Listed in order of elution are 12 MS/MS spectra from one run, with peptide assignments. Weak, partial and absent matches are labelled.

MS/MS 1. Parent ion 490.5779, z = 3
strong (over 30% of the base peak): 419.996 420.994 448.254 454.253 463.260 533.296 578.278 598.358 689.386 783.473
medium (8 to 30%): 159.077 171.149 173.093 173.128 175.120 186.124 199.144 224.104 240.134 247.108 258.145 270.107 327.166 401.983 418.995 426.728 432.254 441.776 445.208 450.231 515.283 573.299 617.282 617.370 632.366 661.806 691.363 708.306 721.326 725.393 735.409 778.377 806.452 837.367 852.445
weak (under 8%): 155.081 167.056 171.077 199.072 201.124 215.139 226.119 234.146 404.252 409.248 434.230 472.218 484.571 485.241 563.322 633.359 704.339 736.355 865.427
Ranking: {"KEETEYGVEKEK isolated at M+1": "99%"}
Marked peaks:
689.39,y6
533.30,y4
258.15,b2
617.28,b5
240.13,b2-H2O
837.37,b7
515.28,y4-H2O
426.73,y7²⁺
852.45,y7
632.37,y5
661.81,b11²⁺
484.57,p-NH3³⁺
404.25,y3

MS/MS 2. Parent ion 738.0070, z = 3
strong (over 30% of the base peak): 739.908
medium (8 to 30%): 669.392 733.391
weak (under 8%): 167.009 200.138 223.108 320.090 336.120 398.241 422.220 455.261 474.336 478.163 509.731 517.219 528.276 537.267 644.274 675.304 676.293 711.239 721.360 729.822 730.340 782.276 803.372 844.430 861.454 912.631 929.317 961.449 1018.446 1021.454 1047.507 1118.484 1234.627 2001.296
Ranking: {"KAQEAM(+15.99)QSAGMDTQ(+0.98)PVMTAAK isolated at M+1": "30%", "KAQEAMQSAGMDTQPVM(+15.99)TAAK isolated at M+2": "25%", "KAQEAM(+15.99)QSAGMDTQPVMTAAK isolated at M+2": "5%", "other": "40%"}
Marked peaks, assuming the first:
961.45,b9
675.30,b6
528.28,b5
1018.45,b10
200.14,b2
803.37,b7
509.73,b10²⁺

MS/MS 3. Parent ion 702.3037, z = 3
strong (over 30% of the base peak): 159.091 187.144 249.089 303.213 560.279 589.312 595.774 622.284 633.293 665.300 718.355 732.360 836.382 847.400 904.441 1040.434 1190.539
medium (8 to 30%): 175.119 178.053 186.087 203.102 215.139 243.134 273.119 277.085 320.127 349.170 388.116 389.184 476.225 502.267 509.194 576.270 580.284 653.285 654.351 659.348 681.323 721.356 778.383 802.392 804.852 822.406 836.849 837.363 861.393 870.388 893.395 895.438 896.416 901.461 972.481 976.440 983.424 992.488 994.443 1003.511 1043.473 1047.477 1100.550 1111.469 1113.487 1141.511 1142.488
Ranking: {"RMTAIEEM(+31.99)AGM(+15.99)DVLC(+57.02)SDK": "55%", "RM(+31.99)TAIEEMAGM(+15.99)DVLC(+57.02)SDK": "30%", "other": "15%"}
Marked peaks, assuming the first:
1040.43,y9
622.28,y5
836.38,y7
509.19,y4
1111.47,y10
976.44,b8-H2O
994.44,b8
721.36,y6
1047.48,b9-H2O
983.42,y8
349.17,y3

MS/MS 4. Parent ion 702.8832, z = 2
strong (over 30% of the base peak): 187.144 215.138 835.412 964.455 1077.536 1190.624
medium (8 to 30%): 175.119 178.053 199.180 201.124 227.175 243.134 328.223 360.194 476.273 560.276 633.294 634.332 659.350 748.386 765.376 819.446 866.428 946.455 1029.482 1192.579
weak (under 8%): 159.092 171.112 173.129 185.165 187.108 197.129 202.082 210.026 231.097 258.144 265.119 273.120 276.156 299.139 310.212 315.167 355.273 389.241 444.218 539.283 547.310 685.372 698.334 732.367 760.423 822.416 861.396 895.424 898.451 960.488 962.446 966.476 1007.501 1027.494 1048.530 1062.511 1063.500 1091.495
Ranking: {"TLLLESNSASLEK": "75%", "other": "25%"}
Marked peaks:
215.14,b2
187.14,a2
964.46,y9
1077.54,y10
835.41,y8
1190.62,y11
328.22,b3
199.18,LL-CO internal
227.18,LL internal
476.27,y4
748.39,y7
946.46,y9-H2O
201.12,SL internal
243.13,LE internal
634.33,y6
197.13,b2-H2O
539.28,y10²⁺
273.12,NSA internal
173.13,SL-CO internal
202.08,SN internal
276.16,y2
258.14,y2-H2O
547.31,y5
389.24,y3
310.21,b3-H2O

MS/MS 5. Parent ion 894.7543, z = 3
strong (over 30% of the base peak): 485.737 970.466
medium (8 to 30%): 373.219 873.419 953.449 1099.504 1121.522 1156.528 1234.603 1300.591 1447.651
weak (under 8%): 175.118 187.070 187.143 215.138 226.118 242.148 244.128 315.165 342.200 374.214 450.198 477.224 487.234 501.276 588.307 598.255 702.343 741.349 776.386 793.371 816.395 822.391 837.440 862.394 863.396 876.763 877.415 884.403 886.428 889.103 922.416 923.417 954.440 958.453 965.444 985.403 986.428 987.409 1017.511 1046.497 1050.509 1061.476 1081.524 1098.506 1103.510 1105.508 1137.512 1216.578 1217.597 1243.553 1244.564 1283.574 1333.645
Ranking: {"GVSAGGGQSSLGYLFGSGEPGNNSQPTR isolated at M+1": "99%"}
Marked peaks:
970.47,y9
485.74,y9²⁺
373.22,y3
1300.59,y13
1156.53,y11
873.42,y8
953.45,y9-NH3
1234.60,b14
1121.52,b13
1099.50,y10
1447.65,y14
175.12,y1
958.45,b12
588.31,y5
1103.51,b13-H2O
1244.56,y12 13C
226.12,b3-H2O
1243.55,y12
501.28,y4
702.34,y6
1216.58,b14-H2O
598.26,PGNNSQ internal
187.07,GE internal
862.39,y16²⁺
1283.57,y13-NH3
477.22,y9-NH3²⁺
1098.51,y21²⁺
315.17,b4
244.13,b3
816.40,y7
884.40,b11-NH3

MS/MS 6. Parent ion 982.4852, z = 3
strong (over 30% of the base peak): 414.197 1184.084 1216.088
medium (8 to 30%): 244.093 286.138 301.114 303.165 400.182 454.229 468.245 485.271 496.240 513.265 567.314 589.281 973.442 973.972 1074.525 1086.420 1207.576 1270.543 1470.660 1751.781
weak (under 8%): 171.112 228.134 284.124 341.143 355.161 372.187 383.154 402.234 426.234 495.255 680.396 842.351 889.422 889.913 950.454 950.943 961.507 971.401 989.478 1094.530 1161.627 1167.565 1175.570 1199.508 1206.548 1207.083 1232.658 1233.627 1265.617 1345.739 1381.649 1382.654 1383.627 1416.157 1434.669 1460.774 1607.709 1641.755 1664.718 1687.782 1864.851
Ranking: {"IGDQVPADGILISGHSLAIDESSM(+15.99)TGESK isolated at M+2": "99%"}
Marked peaks:
1216.09,y24²⁺
1184.08,y24-CH4SO²⁺
414.20,b4
513.27,b5
400.18,GDQV internal
485.27,a5
301.11,GDQ internal
1207.58,y24-NH3²⁺
244.09,DQ internal
1751.78,y17
286.14,b3
1074.53,y21²⁺
567.31,PADGIL internal
1086.42,y10
1470.66,y14
454.23,PADGI internal
1270.54,y12
496.24,b5-NH3
1207.08,y24-H2O²⁺
971.40,y9
1167.57,y23²⁺
1265.62,y25²⁺
989.48,y19²⁺
1664.72,y16
495.26,b5-H2O
1383.63,y13
1864.85,y18
1199.51,y11
842.35,y8
1607.71,y15
1687.78,y17-CH4SO
284.12,PAD internal
228.13,QV internal
171.11,b2
341.14,PADG internal
1206.55,y12-CH4SO

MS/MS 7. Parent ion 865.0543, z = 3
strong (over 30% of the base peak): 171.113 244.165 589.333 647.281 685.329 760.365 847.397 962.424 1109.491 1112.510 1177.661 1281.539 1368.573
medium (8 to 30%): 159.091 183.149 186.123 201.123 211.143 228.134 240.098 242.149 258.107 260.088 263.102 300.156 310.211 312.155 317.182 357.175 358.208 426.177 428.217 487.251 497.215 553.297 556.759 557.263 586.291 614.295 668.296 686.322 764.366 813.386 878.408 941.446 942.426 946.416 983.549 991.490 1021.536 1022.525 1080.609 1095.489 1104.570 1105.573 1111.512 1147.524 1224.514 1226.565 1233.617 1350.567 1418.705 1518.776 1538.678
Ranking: none found

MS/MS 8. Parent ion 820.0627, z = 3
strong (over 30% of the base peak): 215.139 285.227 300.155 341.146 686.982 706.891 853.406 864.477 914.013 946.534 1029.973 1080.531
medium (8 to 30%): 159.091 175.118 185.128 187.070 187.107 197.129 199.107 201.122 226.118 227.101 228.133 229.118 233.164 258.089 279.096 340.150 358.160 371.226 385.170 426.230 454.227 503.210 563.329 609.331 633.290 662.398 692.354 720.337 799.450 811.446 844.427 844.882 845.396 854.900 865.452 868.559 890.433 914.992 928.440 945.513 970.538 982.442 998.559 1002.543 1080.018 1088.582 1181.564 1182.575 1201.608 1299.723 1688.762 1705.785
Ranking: {"IADVPC(+57.02)LGEDDADTWHVQIFR isolated at M+1": "90%"}
Marked peaks:
300.16,b3
1029.97,y17²⁺
175.12,y1
799.45,y6
563.33,y4
844.88,y14²⁺
159.09,imm. W
1688.76,y14
1201.61,y9
185.13,b2
662.40,y5

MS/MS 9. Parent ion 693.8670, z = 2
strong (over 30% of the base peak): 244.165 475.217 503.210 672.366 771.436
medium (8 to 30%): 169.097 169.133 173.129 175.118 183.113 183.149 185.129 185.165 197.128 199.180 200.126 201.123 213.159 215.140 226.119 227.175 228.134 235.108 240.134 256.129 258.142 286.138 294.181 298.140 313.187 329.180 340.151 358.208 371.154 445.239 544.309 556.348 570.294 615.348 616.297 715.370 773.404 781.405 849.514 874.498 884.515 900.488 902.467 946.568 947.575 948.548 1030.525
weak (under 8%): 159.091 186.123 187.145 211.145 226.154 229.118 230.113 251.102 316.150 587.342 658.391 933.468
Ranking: {"ELD(-18.01)YLVGAVSNPK": "65%", "E(-18.01)LDYLVGAVSNPK": "20%", "other": "15%"}
Marked peaks, assuming the first:
672.37,y7
771.44,y8
503.21,b4
475.22,a4
244.17,y2
616.30,b5
884.52,y9
340.15,b3
185.17,LV-CO internal
240.13,AVS-H2O internal
228.13,VGA internal
544.31,y5
615.35,y6
358.21,y3
445.24,y4
213.16,LV internal
715.37,b6
258.14,AVS internal
215.14,a2
226.15,y2-H2O

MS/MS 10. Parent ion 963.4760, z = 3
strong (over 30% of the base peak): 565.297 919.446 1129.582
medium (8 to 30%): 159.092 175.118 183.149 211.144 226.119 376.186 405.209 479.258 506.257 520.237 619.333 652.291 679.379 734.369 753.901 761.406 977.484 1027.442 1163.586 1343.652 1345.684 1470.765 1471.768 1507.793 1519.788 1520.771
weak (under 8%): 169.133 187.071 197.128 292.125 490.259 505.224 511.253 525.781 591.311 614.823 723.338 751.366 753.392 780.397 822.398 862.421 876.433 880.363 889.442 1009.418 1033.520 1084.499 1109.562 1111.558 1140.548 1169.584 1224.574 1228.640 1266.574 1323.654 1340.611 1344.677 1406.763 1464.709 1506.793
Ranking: {"ISNADDTYFIGSFLDVPIGQDLTGSGGK isolated at M+1": "90%"}
Marked peaks:
1129.58,y12
565.30,y12²⁺
919.45,y10
734.37,y8
405.21,y5
376.19,FLD internal
1027.44,b9
619.33,y7
506.26,y6
1009.42,b9-H2O
1266.57,b12-H2O
862.42,y9
614.82,y13²⁺
511.25,PIGQD internal
1111.56,y12-H2O
1228.64,y13
880.36,b8

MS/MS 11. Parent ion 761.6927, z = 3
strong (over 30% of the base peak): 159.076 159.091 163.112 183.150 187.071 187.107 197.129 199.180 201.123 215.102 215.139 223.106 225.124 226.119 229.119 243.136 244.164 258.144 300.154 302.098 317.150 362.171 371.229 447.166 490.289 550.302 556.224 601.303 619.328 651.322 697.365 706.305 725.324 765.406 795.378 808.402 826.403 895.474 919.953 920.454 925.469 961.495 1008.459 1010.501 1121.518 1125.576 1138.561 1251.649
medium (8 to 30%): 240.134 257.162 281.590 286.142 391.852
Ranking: {"DADISEEAAEIQDYIETLEK isolated at M+1": "90%"}
Marked peaks:
1010.50,y8
302.10,b3
826.40,y14²⁺
1138.56,y9
159.08,a2
895.47,y7
300.15,ADI internal
1251.65,y10
187.07,b2
371.23,y3-H2O
619.33,y5
490.29,y4
258.14,y2-H2O

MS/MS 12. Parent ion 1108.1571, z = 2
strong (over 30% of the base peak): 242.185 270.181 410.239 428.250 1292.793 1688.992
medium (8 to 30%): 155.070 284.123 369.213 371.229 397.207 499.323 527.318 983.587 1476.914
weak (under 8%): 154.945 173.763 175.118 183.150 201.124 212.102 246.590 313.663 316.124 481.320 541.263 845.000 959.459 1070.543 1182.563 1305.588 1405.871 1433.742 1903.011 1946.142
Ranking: {"(+57.02)-IVTGVPDAIPVIGSPLVELLR": "40%", "other": "60%"}
Marked peaks:
1688.99,y16
1292.79,y12
410.24,b4-H2O
428.25,b4
270.18,b2
242.19,a2
527.32,b5
499.32,a5
371.23,b3
284.12,PDA internal
397.21,PDAI internal
1476.91,y14
983.59,y9
1946.14,y19
1405.87,y13
845.00,y16²⁺
201.12,VT internal
175.12,y1

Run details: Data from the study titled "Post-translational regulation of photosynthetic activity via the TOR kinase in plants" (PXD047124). Taxonomy: Nicotiana benthamiana. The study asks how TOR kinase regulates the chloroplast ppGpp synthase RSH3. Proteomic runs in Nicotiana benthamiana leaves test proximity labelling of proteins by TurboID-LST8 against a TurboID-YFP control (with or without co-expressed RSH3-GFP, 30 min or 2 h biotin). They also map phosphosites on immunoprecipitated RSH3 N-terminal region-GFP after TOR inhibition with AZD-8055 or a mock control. The sample: material: leaf; treatment: biotin labelling; extract: streptavidin enrichment of biotinylated proteins. The proteins underwent trypsin digestion. Peptides were fragmented with HCD and the spectra were recorded on Q Exactive.